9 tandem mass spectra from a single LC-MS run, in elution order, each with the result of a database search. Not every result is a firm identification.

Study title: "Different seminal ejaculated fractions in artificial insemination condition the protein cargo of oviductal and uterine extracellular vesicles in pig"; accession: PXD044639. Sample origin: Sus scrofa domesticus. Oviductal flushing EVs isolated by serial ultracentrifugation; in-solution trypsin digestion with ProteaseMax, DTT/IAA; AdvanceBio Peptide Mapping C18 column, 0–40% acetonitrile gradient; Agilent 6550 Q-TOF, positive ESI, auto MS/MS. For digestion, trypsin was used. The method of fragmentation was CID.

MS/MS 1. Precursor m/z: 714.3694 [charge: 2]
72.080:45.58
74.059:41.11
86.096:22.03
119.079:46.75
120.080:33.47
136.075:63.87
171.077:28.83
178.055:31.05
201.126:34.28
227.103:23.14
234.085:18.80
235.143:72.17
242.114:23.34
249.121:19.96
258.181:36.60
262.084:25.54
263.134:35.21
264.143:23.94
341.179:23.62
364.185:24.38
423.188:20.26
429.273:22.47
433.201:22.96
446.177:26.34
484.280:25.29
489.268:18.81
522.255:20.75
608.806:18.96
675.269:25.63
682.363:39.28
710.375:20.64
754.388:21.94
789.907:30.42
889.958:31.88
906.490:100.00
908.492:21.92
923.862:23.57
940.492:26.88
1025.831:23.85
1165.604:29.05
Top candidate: YVTSAPVPEPEPK[+14.0157] - 35%; else YVTSAPVPEPE[+14.0157]PK - 10%
The site of the modification is ambiguous.
Assigned peaks (top candidate):
906.49: y8
235.14: a2
136.08: imm(Y)
72.08: imm(V)
74.06: imm(T)
258.18: y2
263.13: b2
1165.60: y11
484.28: y4
364.19: b3
227.10: int. PE
433.20: b4-H2O
522.26: b5
710.38: y6
489.27: y9(2+)

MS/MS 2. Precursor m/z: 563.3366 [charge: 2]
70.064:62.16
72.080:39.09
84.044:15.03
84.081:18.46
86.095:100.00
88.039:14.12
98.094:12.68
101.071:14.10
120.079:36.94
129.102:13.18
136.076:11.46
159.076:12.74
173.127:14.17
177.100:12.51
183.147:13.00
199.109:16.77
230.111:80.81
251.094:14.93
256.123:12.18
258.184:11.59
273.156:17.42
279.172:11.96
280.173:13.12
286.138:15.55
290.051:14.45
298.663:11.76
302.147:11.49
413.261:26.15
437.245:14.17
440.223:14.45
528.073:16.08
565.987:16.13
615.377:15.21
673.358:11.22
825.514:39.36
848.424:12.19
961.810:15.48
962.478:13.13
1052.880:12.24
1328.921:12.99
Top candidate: unknown

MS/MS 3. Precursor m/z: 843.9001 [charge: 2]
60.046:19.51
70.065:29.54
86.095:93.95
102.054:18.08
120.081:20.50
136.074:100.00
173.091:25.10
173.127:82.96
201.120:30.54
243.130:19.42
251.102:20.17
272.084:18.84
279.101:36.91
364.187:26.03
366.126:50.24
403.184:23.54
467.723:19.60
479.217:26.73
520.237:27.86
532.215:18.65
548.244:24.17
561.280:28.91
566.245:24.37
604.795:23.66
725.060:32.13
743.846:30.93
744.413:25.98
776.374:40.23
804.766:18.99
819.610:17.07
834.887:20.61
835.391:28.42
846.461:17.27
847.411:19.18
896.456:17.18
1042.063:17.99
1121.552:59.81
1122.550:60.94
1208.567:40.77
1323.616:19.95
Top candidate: no reliable match

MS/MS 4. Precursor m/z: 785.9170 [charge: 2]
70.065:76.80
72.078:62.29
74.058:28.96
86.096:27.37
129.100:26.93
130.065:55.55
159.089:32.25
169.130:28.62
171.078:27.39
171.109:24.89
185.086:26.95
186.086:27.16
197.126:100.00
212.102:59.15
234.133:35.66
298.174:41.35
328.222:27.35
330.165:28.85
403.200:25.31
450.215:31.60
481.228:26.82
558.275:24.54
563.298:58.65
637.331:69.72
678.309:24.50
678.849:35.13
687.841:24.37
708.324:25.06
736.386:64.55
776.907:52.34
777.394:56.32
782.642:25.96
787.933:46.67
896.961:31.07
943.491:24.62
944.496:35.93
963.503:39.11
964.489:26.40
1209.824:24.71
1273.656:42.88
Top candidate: VPTPNVSVVDLTC[+57.0215]R[+14.0157] - 85%
Assigned peaks:
197.13: b2
70.07: imm(P)
637.33: y11(2+)
736.39: y13(2+)
212.10: int. PN
563.30: y4
777.39: y6
776.91: precursor-H2O(2+)
1273.66: y11
298.17: b3
963.50: y8
678.85: y12-H2O(2+)
450.22: y3
330.17: int. DLT
86.10: imm(L/I)

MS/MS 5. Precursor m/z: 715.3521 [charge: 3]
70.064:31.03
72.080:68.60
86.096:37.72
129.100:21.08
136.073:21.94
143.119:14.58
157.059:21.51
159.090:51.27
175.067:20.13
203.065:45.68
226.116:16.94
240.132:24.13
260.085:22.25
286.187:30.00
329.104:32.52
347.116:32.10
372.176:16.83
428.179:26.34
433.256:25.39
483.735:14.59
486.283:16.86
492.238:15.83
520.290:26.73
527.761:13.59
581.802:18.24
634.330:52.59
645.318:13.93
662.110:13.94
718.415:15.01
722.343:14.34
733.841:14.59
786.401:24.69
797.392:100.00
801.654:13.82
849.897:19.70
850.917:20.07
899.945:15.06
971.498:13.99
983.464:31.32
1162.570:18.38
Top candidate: SDGSVQKPGFSAWYNSFPR[+14.0157] - 90%
Assigned peaks:
797.39: y6
72.08: imm(V)
634.33: y5
159.09: imm(W)
203.07: b2
329.10: b4-H2O
347.12: b4
983.46: y7
70.06: imm(P)
286.19: y2
520.29: y4
428.18: b5-H2O
433.26: y3
260.09: b3
136.07: imm(Y)
492.24: y7(2+)
483.74: y7-NH3(2+)
971.50: y17(2+)
527.76: y8(2+)

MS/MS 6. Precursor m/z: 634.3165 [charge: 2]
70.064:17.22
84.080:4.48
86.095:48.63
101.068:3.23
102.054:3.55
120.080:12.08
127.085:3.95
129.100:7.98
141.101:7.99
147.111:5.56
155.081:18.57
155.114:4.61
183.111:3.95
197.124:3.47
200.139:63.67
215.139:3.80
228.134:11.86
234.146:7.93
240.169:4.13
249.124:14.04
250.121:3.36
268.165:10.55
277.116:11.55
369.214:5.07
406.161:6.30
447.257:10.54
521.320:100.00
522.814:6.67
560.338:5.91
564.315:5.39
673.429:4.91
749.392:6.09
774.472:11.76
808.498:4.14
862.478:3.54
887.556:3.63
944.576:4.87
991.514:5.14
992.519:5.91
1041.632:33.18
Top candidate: FEELNAD[+14.0157]LFR - 25%; else FEELNADLFR[+14.0157] - 15%
The site of the modification is ambiguous.
Assigned peaks (top candidate):
86.10: imm(L/I)
249.12: a2
120.08: imm(F)
277.12: b2
406.16: b3
749.39: y6
992.52: y8 isotope
564.32: y4
991.51: y8
102.05: imm(E)
862.48: y7

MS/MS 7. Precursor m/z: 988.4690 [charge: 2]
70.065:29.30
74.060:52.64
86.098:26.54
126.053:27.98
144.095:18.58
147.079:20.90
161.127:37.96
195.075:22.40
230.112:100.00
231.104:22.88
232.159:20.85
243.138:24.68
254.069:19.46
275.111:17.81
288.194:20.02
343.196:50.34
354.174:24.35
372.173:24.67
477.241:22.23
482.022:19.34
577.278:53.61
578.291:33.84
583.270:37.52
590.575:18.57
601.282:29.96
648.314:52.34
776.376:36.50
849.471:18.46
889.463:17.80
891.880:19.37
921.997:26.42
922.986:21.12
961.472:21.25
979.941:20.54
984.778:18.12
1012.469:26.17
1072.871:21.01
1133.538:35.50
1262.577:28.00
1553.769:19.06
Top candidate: unknown

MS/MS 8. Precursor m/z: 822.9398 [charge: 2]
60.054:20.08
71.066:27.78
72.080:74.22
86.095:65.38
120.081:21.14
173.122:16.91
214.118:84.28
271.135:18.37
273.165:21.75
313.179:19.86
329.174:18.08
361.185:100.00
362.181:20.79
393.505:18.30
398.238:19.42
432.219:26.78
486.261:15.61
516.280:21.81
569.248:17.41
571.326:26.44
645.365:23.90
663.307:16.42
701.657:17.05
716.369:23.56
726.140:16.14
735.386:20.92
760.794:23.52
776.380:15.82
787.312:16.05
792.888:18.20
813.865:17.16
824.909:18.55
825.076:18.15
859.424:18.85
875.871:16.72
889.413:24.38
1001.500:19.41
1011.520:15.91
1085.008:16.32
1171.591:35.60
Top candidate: VNFLGLNLEEQQAR[+14.0157] - 30%; else VNFLGLNLEE[+14.0157]QQAR - 5%; else VNFLGLNLE[+14.0157]EQQAR - 5%
The site of the modification is ambiguous.
Assigned peaks (top candidate):
361.19: b3
214.12: b2
72.08: imm(V)
86.10: imm(L/I)
1171.59: y10
432.22: int. NFLG
716.37: y12(2+)
516.28: y4
120.08: imm(F)
398.24: int. LGLN
1001.50: y8

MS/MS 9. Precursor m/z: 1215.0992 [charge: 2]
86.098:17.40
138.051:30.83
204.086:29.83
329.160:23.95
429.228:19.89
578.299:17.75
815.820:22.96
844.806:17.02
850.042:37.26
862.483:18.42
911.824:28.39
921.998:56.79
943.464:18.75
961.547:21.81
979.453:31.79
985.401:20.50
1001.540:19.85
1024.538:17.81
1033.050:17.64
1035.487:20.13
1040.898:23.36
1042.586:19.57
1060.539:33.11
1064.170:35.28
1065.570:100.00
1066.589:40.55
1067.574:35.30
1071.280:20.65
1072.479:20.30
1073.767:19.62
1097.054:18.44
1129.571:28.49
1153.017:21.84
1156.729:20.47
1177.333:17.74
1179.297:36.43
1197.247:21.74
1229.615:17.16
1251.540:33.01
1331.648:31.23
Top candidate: VFIMDNC[+57.0215]EELIPE[+14.0157]YLNFIR - 25%; else VFIMDNC[+57.0215]EELIPEYLNFIR[+14.0157] - 10%
The site of the modification is ambiguous.
Assigned peaks (top candidate):
1065.57: y8
1251.54: b10
1035.49: y16(2+)
86.10: imm(L/I)